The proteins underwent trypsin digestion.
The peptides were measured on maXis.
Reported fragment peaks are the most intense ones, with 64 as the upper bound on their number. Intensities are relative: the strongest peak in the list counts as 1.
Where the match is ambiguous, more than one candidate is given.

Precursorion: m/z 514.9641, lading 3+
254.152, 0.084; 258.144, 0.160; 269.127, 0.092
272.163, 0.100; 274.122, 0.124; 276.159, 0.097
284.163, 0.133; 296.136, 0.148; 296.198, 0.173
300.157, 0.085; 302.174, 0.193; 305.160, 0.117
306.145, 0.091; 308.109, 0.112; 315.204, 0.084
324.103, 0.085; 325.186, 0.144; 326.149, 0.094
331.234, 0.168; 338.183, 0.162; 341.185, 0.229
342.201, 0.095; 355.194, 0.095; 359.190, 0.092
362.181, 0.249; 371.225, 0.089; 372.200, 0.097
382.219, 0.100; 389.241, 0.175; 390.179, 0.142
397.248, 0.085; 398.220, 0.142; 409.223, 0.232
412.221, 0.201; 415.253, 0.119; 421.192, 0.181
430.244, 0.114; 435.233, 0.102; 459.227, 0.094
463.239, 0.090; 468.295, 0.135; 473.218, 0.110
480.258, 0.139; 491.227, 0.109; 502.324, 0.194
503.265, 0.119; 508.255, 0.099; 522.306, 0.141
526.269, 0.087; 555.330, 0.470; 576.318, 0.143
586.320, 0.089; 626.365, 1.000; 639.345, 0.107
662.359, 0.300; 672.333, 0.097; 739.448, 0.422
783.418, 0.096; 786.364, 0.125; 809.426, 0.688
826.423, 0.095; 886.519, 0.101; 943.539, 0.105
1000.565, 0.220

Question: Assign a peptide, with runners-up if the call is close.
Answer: ISITGAGGFIASHIAK
Match confidence: very strong
Lower-ranked matches: n/a

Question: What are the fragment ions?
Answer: 331.23 [y3], 468.30 [y4], 555.33 [y5], 626.37 [y6], 739.45 [y7], 886.52 [y8], 943.54 [y9], 1000.57 [y10], 415.25 [b4], 296.20 [b3-H2O], 397.25 [b4-H2O], 639.35 [b8-H2O], 254.15 [int ITG-H2O], 272.16 [int ITG], 284.16 [int SIT-H2O], 296.14 [int ASH], 302.17 [int SIT], 338.18 [int SHI], 409.22 [int IASH]